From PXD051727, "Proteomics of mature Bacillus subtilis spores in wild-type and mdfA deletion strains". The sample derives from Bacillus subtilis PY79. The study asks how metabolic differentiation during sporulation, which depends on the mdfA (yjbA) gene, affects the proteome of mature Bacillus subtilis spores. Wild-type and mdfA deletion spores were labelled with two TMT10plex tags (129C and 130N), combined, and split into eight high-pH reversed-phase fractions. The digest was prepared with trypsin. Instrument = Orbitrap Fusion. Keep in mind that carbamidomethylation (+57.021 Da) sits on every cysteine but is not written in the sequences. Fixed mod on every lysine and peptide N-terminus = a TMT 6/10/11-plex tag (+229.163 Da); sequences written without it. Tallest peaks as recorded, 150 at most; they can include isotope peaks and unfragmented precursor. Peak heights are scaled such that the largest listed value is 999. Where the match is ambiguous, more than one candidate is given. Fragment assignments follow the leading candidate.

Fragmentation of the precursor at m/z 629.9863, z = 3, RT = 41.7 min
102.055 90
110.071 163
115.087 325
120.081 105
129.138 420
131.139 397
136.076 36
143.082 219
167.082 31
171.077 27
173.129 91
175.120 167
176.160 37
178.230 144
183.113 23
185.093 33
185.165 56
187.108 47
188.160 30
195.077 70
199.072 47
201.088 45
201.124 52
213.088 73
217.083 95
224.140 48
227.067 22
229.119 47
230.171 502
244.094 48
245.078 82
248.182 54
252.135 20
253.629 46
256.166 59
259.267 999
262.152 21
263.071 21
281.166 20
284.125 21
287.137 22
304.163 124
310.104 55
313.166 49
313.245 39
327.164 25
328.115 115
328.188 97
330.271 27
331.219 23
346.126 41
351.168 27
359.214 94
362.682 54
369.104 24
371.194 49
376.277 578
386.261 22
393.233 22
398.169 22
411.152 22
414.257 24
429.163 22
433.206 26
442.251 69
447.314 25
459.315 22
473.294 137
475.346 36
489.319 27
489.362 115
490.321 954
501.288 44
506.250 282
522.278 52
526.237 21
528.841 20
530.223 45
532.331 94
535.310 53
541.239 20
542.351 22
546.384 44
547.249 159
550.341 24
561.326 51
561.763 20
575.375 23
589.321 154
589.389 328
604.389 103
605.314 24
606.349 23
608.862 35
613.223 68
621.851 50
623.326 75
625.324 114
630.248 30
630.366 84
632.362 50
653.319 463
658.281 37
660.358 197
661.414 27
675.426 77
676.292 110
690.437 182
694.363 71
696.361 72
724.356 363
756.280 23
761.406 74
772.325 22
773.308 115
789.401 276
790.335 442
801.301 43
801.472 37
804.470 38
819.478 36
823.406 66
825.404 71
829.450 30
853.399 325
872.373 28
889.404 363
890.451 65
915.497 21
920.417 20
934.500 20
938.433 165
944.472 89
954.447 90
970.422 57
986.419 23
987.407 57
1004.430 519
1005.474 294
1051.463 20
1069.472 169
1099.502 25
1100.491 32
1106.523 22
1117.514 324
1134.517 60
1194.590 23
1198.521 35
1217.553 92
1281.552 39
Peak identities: 376.277 y1+ +K, 490.321 y2+ +N, 589.389 y3+ +V, 690.437 y4+ +T, 819.478 y5+ +E, 934.500 y6+ +D, 359.214 b1+ +E, 506.250 b2+ +M(+15.99), 653.319 b3+ +F, 724.356 b4+ +A, 853.399 b5+ +E, 954.447 b6+ +T, 1069.472 b7+ +D, 1198.521 b8+ +E, 473.294 y2-NH3+, 801.472 y5-H2O+, 442.251 b2-CH4SO+, 589.321 b3-CH4SO+, 660.358 b4-CH4SO+, 789.401 b5-CH4SO+, 890.451 b6-CH4SO+, 1005.474 b7-CH4SO+, 1051.463 b7-H2O+, 1134.517 b8-CH4SO+, 1281.552 b9-H2O+, 331.219 a1+, 625.324 a3+, 696.361 a4+, 825.404 a5+, 944.472 parent++, 328.115 int. ETD-H2O, 346.126 int. ETD, 102.055 immonium E, 120.081 immonium F, 230.171 intact tag, 129.138 tag reporter, 131.139 tag reporter
Likeliest peptide: EM(+15.99)FAETDETVNK 99%
PTMs: oxidation on M2; Calculated mass: 1886.9337 Da; Precursor error: +1.8 ppm; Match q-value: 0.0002; From protein: Triosephosphate isomerase (tpiA, P27876); Organism: Bacillus subtilis; Measured neutral mass: 1886.937 Da; Stretches of unproven order: none